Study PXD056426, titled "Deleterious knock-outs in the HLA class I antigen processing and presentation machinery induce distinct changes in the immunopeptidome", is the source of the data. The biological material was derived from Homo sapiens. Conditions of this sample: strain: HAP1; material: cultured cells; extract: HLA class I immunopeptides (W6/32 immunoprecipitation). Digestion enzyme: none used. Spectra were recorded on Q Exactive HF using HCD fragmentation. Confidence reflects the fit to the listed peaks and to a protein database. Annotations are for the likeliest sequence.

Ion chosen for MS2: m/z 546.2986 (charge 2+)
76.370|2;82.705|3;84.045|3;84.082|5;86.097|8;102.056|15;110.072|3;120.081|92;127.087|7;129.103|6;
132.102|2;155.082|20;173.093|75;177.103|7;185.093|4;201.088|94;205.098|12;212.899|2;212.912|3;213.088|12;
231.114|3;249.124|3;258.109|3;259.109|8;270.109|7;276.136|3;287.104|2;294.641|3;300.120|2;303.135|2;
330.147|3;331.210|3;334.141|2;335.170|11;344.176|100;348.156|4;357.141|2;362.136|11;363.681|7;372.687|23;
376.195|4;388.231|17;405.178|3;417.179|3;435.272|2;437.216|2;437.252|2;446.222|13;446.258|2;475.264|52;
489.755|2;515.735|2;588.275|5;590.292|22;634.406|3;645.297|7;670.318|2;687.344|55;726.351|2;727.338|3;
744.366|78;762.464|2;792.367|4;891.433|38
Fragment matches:
132.102  y1 +L
435.272  y3 +FR
634.406  y5 +AK
762.464  y6 +Q
446.258  y7^2+ +E
201.088  b2 +AE
437.252  y7-H2O^2+
173.093  a2
475.264  int QAKF
84.045  E-H2O immonium
84.082  K-NH3 immonium
86.097  L/I immonium
102.056  E immonium
120.081  F immonium
Match: AEEQAKFRL (0.95)
Precursor mass error: +5.1 ppm
Matched intensity: 40%
Backbone bonds with an ion: 5 of 8
Protein match: Paired amphipathic helix protein Sin3a (SIN3A, Q96ST3)
Protein positions: 645-653
Species: Homo sapiens